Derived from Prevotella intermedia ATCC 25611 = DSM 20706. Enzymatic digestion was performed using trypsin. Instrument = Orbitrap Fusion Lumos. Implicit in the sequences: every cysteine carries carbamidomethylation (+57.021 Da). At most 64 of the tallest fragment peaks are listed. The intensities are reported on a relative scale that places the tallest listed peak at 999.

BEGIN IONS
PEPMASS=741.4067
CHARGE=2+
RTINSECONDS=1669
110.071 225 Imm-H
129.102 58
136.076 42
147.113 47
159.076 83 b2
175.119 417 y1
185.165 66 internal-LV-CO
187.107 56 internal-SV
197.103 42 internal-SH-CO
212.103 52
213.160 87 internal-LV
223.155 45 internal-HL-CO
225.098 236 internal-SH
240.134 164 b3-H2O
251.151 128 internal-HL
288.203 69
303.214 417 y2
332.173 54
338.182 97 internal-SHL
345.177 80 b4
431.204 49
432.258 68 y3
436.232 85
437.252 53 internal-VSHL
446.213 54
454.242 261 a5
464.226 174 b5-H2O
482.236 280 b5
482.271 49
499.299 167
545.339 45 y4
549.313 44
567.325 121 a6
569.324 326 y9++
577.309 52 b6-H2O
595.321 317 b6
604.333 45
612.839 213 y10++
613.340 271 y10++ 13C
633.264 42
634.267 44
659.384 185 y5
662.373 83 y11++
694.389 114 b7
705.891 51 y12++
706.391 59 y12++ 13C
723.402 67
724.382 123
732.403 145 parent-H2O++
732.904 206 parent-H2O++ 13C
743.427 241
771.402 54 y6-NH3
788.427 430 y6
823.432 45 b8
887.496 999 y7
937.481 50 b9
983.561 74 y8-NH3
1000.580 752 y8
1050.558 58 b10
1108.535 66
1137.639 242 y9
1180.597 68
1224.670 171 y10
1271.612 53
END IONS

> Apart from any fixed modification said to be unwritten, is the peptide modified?
None.

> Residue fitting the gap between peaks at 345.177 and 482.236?
The difference is 137.059, which corresponds to histidine (H), residue mass 137.059.

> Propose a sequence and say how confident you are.
- ASVSHLVENIEKR (99%)

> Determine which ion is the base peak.
The ion observed at m/z 887.496 is y7. It represents the last 7 residues (VENIEKR), charge 1+.

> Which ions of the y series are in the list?
y1, y2, y3, y4, y5, y6, y7, y8, y9, y10, y11 and y12.